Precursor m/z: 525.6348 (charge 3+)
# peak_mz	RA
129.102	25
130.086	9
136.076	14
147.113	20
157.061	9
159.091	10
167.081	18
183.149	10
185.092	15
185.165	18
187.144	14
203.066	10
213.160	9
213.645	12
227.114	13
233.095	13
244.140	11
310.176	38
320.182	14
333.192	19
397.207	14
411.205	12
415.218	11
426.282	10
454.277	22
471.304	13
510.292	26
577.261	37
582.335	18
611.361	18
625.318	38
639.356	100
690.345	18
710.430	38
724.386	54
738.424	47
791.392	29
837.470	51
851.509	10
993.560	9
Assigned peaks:
y1 +K: 147.113
y2 +Y: 310.176
y4 +SI: 510.292
y5 +D: 625.318
y6 +V: 724.386
y7 +I: 837.470
y9 +GV: 993.560
b2 +SR: 244.140
b4 +PL: 454.277
b5 +Q: 582.335
b6 +G: 639.356
b6²⁺: 320.182
b7 +V: 738.424
b8 +I: 851.509
y1-H2O: 129.102
y1-NH3: 130.086
b2-NH3: 227.114
a4: 426.282
a6: 611.361
a7: 710.430
int(VI-CO): 185.165
int(DS): 203.066
int(VI): 213.160
int(IVDS): 415.218
immonium Y: 136.076
Assignment: SRPLQGVIVDSIYK [secure]
Mods: none
Calculated mass: 1573.8828 Da
Precursor mass error: -0.1 ppm
Intensity explained: 72%
Backbone bonds with an ion: 10 of 13
Protein's organism: Dicentrarchus labrax
Neutral mass: 1573.883 Da

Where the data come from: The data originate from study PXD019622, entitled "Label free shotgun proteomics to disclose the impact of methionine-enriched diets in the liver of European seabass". The sample comes from Dicentrarchus labrax. The sample: material: liver; time: 85 days of feeding. Digestion was done with trypsin. MS used: Q Exactive.